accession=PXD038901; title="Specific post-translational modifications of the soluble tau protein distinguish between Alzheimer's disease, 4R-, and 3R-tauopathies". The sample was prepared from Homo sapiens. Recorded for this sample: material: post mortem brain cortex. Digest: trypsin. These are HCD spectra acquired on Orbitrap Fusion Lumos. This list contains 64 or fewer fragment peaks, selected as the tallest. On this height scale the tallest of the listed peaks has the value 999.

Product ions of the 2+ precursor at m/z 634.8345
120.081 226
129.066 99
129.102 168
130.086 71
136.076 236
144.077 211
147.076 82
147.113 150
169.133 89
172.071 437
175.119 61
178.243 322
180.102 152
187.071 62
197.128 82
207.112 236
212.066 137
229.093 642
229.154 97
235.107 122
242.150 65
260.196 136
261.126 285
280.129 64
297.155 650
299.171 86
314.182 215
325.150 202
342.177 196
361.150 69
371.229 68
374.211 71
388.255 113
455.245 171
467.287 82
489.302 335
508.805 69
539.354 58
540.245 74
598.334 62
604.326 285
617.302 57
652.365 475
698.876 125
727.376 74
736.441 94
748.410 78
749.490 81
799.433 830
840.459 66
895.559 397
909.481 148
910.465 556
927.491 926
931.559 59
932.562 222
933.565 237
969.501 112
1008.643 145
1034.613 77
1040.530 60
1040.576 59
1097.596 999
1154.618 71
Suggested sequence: (carb)-QGIQFYTQLK
P(correct): 0.85
Monoisotopic mass: 1267.6561 Da
Mass error: -1.3 ppm
Matched intensity: 62%
Backbone bonds with an ion: 9 of 9
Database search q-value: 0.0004
From protein: Methylmalonate-semialdehyde/malonate-semialdehyde dehydrogenase [acylating], mitochondrial (ALDH6A1, Q02252)
Protein's organism: Homo sapiens
Measured neutral mass: 1267.654 Da
Peaks accounted for: 120.081 = immonium F | 129.102 = y(1)-H2O | 130.086 = y(1)-NH3 | 136.076 = immonium Y | 144.077 = a(1) | 147.113 = y(1) | 172.071 = b(1) | 212.066 = b(2)-NH3 | 229.093 = b(2) | 242.150 = int IQ | 260.196 = y(2) | 299.171 = int GIQ | 314.182 = a(3) | 325.150 = b(3)-NH3 | 342.177 = b(3) | 371.229 = y(3)-NH3 | 388.255 = y(3) | 455.245 = y(7)-H2O^2+ | 489.302 = y(4) | 540.245 = int QFYT | 617.302 = b(5) | 652.365 = y(5) | 799.433 = y(6) | 909.481 = y(7)-H2O | 910.465 = y(7)-NH3 | 927.491 = y(7) | 1040.576 = y(8) | 1097.596 = y(9)